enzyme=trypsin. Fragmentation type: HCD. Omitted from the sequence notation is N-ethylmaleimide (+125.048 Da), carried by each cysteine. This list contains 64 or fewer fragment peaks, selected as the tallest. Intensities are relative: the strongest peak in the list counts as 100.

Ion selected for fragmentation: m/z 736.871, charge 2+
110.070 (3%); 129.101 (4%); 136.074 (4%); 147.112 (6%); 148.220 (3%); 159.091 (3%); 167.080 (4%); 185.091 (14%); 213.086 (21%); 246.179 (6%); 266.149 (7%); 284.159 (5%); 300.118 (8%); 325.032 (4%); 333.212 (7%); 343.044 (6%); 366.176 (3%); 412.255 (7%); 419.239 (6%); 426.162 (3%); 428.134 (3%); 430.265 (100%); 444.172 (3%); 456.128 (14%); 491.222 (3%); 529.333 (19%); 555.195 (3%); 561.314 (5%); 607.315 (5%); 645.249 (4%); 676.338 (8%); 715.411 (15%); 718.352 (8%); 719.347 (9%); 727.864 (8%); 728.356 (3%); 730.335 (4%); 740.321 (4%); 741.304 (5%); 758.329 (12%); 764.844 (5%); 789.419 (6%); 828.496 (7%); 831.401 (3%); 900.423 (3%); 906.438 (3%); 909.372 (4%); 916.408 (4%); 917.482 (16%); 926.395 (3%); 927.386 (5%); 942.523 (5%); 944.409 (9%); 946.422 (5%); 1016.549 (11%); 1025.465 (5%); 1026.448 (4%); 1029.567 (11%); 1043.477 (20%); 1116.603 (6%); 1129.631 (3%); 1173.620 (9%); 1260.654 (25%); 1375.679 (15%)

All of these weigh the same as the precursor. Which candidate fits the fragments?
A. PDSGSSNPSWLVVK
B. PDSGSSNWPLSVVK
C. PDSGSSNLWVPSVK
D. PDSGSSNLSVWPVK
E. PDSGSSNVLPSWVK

C, peptide PDSGSSNLWVPSVK.

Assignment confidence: 99%
Assignments: 129.101 (y1-18), 147.112 (y1), 159.091 (imm(W)), 185.091 (a2), 213.086 (b2), 246.179 (y2), 266.149 (internal-VPS-18), 284.159 (internal-VPS), 300.118 (b3), 333.212 (y3), 412.255 (y4-18), 426.162 (b5-18), 430.265 (y4), 444.172 (b5), 529.333 (y5), 645.249 (b7), 715.411 (y6), 727.864 (precursor-18^2+), 728.356 (precursor-17^2+), 730.335 (a8), 740.321 (b8-18), 741.304 (b8-17), 758.329 (b8), 828.496 (y7), 916.408 (a9), 926.395 (b9-18), 927.386 (b9-17), 944.409 (b9), 1025.465 (b10-18), 1026.448 (b10-17), 1029.567 (y9), 1043.477 (b10), 1116.603 (y10), 1173.620 (y11), 1260.654 (y12), 1375.679 (y13)